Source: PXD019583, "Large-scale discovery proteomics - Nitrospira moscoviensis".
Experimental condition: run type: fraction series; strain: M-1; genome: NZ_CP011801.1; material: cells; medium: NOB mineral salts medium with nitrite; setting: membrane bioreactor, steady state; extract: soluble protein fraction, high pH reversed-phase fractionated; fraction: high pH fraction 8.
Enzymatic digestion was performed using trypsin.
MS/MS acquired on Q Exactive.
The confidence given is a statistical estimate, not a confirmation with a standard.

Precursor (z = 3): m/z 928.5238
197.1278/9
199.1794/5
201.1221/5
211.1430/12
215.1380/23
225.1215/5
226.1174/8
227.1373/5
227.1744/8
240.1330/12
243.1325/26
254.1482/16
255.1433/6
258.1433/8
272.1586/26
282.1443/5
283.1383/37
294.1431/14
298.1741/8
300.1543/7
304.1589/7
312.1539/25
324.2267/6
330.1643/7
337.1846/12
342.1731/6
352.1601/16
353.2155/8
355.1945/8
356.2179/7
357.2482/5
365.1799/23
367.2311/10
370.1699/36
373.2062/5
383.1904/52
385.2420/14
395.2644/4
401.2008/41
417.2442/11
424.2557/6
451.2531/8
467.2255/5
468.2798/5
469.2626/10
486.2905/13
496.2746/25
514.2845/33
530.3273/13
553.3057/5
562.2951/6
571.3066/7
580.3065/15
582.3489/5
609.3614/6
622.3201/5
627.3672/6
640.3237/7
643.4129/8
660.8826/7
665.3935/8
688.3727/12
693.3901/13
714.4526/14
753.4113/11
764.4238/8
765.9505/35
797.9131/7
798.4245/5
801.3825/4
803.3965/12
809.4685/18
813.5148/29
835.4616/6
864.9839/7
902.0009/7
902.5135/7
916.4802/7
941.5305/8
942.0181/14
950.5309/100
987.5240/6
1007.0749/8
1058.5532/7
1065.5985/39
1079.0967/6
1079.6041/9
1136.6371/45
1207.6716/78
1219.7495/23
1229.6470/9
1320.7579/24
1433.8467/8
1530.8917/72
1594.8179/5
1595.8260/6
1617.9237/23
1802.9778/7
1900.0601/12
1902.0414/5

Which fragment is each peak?
199.1794 [internal LL-CO]; 201.1221 [internal IS]; 211.1430 [internal LP]; 215.1380 [a2]; 225.1215 [b2-H2O]; 227.1744 [internal LL]; 240.1330 [internal LGS-H2O]; 243.1325 [b2]; 254.1482 [internal ISA-H2O]; 258.1433 [internal LGS]; 272.1586 [internal ISA]; 283.1383 [internal PGQ]; 298.1741 [internal SLP]; 304.1589 [y2]; 312.1539 [b3-H2O]; 324.2267 [internal PLI]; 330.1643 [b3]; 352.1601 [internal HDV]; 355.1945 [internal GSLP]; 356.2179 [internal LIE]; 370.1699 [internal PGQS]; 373.2062 [a4]; 383.1904 [b4-H2O]; 385.2420 [internal ISAL]; 395.2644 [internal PLIA]; 401.2008 [b4]; 417.2442 [y3]; 467.2255 [internal PGQSP]; 486.2905 [a5]; 496.2746 [b5-H2O]; 514.2845 [b5]; 530.3273 [y4]; 580.3065 [internal PGQSPL]; 609.3614 [b6-H2O]; 627.3672 [b6]; 643.4129 [y5]; 660.8826 [y12²⁺]; 714.4526 [y6]; 753.4113 [b8-H2O]; 765.9505 [y14²⁺]; 809.4685 [y15²⁺]; 813.5148 [y7]; 864.9839 [y16-NH3²⁺]; 902.0009 [y17²⁺]; 941.5305 [y18-H2O²⁺]; 942.0181 [y18-NH3²⁺]; 950.5309 [y18²⁺]; 1007.0749 [y19²⁺]; 1065.5985 [y9]; 1079.0967 [y21²⁺]; 1079.6041 [y21²⁺ 13C]; 1136.6371 [y10]; 1207.6716 [y11]; 1320.7579 [y12]; 1433.8467 [y13]; 1530.8917 [y14]; 1617.9237 [y15]; 1900.0601 [y18]

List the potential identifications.
EISALLGSLPGQSPLIAAHDVALLIER
ID confidence: confident, 99%
Other candidates: -

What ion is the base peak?
That's y18²⁺ at m/z 950.5309, in other words the last 18 residues (PGQSPLIAAHDVALLIER), charge 2+.

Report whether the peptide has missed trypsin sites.
None present.